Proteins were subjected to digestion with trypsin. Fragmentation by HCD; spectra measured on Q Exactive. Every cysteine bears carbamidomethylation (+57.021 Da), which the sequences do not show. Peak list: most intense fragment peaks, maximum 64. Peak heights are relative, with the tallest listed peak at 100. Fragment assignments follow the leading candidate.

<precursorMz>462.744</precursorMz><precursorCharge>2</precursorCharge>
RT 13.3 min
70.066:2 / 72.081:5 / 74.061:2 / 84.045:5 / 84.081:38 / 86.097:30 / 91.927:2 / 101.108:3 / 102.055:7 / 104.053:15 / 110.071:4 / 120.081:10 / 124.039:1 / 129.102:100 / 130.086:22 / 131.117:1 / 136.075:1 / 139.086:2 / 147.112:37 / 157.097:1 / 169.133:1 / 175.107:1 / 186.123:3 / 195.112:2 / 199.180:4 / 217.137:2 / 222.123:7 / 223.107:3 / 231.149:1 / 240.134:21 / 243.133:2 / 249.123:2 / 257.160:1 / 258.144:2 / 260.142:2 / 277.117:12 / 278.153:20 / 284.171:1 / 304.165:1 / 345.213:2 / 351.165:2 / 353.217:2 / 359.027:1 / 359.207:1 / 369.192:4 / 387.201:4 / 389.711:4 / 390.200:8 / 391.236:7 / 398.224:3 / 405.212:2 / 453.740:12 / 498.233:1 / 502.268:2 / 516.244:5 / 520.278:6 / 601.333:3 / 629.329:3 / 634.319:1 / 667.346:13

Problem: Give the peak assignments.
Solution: 147.112 y1 +K | 278.153 y2 +M | 391.236 y3 +I | 520.278 y4 +E | 667.346 y5 +F | 398.224 y6²⁺ +K | 258.144 b2 +EK | 405.212 b3 +F | 129.102 y1-H2O | 130.086 y1-NH3 | 260.142 y2-H2O | 502.268 y4-H2O | 389.711 y6-NH3²⁺ | 240.134 b2-H2O | 387.201 b3-H2O | 516.244 b4-H2O | 629.329 b5-H2O | 102.055 a1 | 453.740 precursor-H2O²⁺ | 243.133 EI internal | 249.123 FE-CO internal | 277.117 FE internal | 390.200 FEI internal | 84.045 imm E-H2O | 84.081 imm K-NH3 | 86.097 imm L/I | 101.108 imm K | 104.053 imm M | 120.081 imm F

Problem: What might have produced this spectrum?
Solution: EKFEIMK
Confidence: 0.90

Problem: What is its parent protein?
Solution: D-3-phosphoglycerate dehydrogenase (Cthe_3035, A3DJV2, Acetivibrio thermocellus), residues 215 to 221.

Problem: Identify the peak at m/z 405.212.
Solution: The peak at m/z 405.212 is the ion b3, which here means the first 3 residues (EKF), charge 1+.

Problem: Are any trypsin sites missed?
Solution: After K2; 1 in total.

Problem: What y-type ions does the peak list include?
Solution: y1, y2, y3, y4, y5 and y6.